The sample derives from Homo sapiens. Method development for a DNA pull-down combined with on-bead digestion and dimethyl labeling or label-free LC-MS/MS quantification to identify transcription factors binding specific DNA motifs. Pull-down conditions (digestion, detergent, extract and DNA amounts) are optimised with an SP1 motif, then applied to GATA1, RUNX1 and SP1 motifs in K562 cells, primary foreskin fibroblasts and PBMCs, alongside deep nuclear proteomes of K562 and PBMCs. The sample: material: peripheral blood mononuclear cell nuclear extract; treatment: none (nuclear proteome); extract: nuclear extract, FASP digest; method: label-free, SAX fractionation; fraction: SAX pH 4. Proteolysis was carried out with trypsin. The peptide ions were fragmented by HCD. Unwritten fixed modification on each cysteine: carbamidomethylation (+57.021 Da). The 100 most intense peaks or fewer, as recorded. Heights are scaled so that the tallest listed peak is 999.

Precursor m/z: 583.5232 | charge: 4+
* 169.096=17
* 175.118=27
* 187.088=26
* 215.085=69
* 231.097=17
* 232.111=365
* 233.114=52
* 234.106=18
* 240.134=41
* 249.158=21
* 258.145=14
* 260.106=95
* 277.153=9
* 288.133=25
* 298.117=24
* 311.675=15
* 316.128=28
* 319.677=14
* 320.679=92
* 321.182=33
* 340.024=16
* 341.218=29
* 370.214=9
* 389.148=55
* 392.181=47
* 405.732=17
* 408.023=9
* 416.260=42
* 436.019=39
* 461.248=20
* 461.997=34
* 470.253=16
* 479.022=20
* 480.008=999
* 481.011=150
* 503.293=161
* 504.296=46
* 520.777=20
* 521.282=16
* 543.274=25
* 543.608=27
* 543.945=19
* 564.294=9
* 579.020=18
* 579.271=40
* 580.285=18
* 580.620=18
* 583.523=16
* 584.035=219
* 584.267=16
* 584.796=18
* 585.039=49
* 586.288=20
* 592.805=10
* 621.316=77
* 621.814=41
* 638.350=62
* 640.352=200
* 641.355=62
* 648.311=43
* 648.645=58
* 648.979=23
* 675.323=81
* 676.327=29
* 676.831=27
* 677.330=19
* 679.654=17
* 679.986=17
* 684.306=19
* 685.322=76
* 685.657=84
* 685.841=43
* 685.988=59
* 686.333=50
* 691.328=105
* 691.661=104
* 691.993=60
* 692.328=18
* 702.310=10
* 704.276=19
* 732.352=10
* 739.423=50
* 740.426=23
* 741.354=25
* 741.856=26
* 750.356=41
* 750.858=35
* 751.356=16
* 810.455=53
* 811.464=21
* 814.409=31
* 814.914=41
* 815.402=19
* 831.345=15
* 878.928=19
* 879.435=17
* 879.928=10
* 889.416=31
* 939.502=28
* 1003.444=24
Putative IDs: {"CVEWEKEEGGSTEAVHSGLAR": "99%"}
Elemental formula: C97H151N29O36S | Mass error: +1.7 ppm | Explained intensity: 52% | Bonds covered: 17 of 20 | Neutral mass: 2330.064 Da
Labelled peaks:
* 175.118 = y1
* 231.097 = int. TE
* 232.111 = a2
* 233.114 = a2 13C
* 240.134 = int. EK-H2O
* 258.145 = int. EK
* 260.106 = b2
* 288.133 = int. EW-CO
* 298.117 = int. EW-H2O
* 311.675 = y6-H2O²⁺
* 316.128 = int. EW
* 320.679 = y6²⁺
* 321.182 = y6²⁺ 13C
* 370.214 = y7²⁺
* 389.148 = b3
* 405.732 = y8²⁺
* 416.260 = y4
* 461.248 = y9-H2O²⁺
* 470.253 = y9²⁺
* 503.293 = y5
* 504.296 = y5 13C
* 520.777 = y10²⁺
* 521.282 = y10²⁺ 13C
* 543.274 = y16³⁺
* 543.608 = y16³⁺ 13C
* 543.945 = y16³⁺ 13C2
* 564.294 = y11²⁺
* 579.020 = parent-H2O⁴⁺
* 579.271 = parent-NH3⁴⁺
* 583.523 = parent⁴⁺
* 586.288 = y17³⁺
* 592.805 = y12²⁺
* 621.316 = y13²⁺
* 621.814 = y13²⁺ 13C
* 640.352 = y6
* 641.355 = y6 13C
* 648.311 = y18³⁺
* 648.645 = y18³⁺ 13C
* 648.979 = y18³⁺ 13C2
* 685.841 = y14²⁺
* 691.328 = y19³⁺
* 691.661 = y19³⁺ 13C
* 691.993 = y19³⁺ 13C2
* 692.328 = y19³⁺ 13C3
* 704.276 = b5
* 739.423 = y7
* 740.426 = y7 13C
* 741.354 = y15-H2O²⁺
* 741.856 = y15-H2O²⁺ 13C
* 750.356 = y15²⁺
* 750.858 = y15²⁺ 13C
* 751.356 = y15²⁺ 13C2
* 810.455 = y8
* 811.464 = y8 13C
* 814.409 = y16²⁺
* 814.914 = y16²⁺ 13C
* 878.928 = y17²⁺
* 879.435 = y17²⁺ 13C
* 939.502 = y9